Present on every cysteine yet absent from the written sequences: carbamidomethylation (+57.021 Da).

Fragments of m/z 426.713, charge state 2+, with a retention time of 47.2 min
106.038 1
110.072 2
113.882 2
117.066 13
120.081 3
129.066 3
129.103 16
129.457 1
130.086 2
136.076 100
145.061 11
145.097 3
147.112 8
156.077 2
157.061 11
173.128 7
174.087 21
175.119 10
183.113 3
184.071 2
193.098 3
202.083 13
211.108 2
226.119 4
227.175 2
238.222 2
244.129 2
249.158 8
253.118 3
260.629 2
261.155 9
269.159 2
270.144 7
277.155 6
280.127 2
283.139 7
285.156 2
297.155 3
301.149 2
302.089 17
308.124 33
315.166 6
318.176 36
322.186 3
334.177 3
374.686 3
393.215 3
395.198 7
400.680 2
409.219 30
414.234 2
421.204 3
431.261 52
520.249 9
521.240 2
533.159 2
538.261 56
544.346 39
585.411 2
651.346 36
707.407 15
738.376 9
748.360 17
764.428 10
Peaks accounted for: imm(F) (120.08), a2 (174.09), y1 (175.12), b2-H2O (184.07), b2 (202.08), y4-H2O^2 (260.63), b3-H2O (297.16), b3 (315.17), y2 (322.19), y3 (409.22), y4-H2O (520.25), y4-NH3 (521.24), y4 (538.26), y5 (651.35), y6 (738.38)
Match: NSLESFR (99%)
Mods: none | Molecular formula: C36H57N11O13 | Calculated mass: 851.4137 Da | Backbone bonds with an ion: 6 of 6 | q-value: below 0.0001 | Order not shown by the fragments: none
Likely co-fragmented peptide: SGYLLGNK, 2+, precursor 426.23. Ions: b2 (145.06), y1 (147.11), y2 (261.16), b3 (308.12), y3 (318.18), y4 (431.26), y5 (544.35), y6 (707.41), y7 (764.43)

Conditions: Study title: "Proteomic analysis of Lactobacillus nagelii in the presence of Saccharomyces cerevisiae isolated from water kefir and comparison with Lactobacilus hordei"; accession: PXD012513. The proteins had been digested by trypsin. Which instrument and fragmentation? Q Exactive HF and HCD.